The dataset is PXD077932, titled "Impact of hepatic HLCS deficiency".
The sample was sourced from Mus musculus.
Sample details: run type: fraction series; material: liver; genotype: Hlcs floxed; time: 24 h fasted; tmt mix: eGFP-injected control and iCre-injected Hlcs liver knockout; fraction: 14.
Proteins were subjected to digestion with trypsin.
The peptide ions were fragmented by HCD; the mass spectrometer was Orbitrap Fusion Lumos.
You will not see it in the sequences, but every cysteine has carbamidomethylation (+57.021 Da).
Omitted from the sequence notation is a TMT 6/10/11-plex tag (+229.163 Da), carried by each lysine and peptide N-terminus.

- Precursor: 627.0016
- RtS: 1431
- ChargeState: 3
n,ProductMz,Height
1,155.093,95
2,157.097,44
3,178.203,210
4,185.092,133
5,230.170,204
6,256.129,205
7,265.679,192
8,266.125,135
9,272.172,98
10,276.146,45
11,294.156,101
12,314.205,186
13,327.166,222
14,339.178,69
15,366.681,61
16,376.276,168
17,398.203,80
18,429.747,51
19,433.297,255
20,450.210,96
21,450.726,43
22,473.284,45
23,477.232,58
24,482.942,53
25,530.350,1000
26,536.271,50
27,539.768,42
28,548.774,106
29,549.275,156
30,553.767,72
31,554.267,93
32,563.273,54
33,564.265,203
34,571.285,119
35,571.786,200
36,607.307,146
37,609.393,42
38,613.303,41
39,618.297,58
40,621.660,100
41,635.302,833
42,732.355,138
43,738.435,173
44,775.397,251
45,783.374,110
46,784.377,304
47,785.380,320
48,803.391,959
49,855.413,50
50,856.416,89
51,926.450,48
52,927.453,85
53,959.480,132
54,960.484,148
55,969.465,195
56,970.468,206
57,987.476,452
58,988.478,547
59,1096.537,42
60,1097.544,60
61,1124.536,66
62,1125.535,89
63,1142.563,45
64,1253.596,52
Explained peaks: y1 +K (376.276), y2 +G (433.297), y3 +P (530.350), y3^2 (265.679), y4^2 +P (314.205), b2 +SC (477.232), b3 +S (564.265), b4 +A (635.302), b5 +P (732.355), b6 +A (803.391), b8 +PS (987.476), b9 +H (1124.536), y4-H2O (609.393), y5-NH3 (738.435), b6-H2O (785.380), b8-H2O (969.465), b9-H2O^2 (553.767), a3 (536.271), a4 (607.307), a6 (775.397), a8 (959.480), a9 (1096.537), int. PS-CO (157.097), int. PS (185.092), int. SAP (256.129), int. HQ (266.125), int. SAPA (327.166), int. PSHQ (450.210), int. PAPSHQ (618.297), tag ion (230.170), b9-H2O^2 isotope (554.267), a8 isotope (960.484), b8-H2O isotope (970.468), b8 isotope (988.478), b9 isotope (1125.535)
ID: SCSAPAPSHQPPGK (0.99)
Monoisotopic mass: 1877.9824 Da | Error: +0.3 ppm | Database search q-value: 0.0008 | Taxon: Mus musculus | Observed mass: 1877.983 Da